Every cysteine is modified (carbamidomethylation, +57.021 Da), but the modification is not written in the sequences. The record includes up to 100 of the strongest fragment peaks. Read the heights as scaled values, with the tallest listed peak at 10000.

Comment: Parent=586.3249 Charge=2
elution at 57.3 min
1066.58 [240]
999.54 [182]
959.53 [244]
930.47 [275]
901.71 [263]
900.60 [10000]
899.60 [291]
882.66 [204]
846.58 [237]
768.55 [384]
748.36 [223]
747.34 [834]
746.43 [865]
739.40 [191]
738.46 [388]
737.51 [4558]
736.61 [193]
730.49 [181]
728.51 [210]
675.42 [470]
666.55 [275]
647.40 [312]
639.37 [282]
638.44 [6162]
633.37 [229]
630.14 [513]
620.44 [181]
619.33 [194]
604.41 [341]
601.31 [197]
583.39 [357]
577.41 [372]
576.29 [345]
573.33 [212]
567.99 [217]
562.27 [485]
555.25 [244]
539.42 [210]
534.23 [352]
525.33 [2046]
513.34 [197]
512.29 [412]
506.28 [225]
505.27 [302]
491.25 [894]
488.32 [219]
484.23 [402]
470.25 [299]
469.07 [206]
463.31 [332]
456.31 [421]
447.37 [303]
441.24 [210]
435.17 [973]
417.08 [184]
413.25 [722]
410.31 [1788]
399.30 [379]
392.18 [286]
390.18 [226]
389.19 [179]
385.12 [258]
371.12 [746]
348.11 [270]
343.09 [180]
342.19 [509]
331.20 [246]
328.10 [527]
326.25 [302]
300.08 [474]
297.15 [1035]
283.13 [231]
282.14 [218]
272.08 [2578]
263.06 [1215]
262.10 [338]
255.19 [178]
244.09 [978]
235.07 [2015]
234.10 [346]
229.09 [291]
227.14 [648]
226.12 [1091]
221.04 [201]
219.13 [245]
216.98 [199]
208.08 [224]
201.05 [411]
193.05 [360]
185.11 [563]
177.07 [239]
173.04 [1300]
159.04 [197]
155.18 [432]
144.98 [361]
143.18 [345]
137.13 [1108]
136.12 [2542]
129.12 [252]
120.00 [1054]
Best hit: DGVYVLDLAAK[Label:13C(6)15N(2)]
Chance of being right: 99%
Mods: a heavy SILAC label on K11 | Matched intensity: 57% | Backbone bonds with an ion: 9 of 10 | Species: Homo sapiens
Ions assigned: y(1) = 155.18, y(2) = 226.12, y(3) = 297.15, y(4) = 410.31, y(5) = 525.33, y(5)^2+ = 263.06, y(6) = 638.44, y(7) = 737.51, y(8) = 900.60, b(2) = 173.04, b(3) = 272.08, b(4) = 435.17, b(5) = 534.23, b(6) = 647.40, a(2) = 144.98, a(3) = 244.09, Imm-Y = 136.12, y(6) iso1 = 639.37, y(7) iso1 = 738.46, y(8) iso1 = 901.71

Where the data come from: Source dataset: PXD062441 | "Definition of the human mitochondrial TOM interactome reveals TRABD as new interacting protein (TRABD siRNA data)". The biological material was derived from Homo sapiens. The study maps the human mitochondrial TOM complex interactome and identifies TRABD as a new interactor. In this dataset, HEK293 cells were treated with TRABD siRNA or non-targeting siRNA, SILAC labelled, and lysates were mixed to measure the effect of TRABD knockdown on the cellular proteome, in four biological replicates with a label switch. SILAC-labelled HEK293 Flp-In T-REx cells, siRNA knockdown for 72 h, equal lysate amounts mixed, urea lysis, reduction/alkylation, tryptic in-solution digestion; Vanquish Neo UHPLC coupled to Orbitrap Ascend Tribrid. Digestion enzyme: trypsin. Mass spectrometer Orbitrap Ascend, fragmentation HCD. Expect fragment mass errors of up to 0.5 m/z.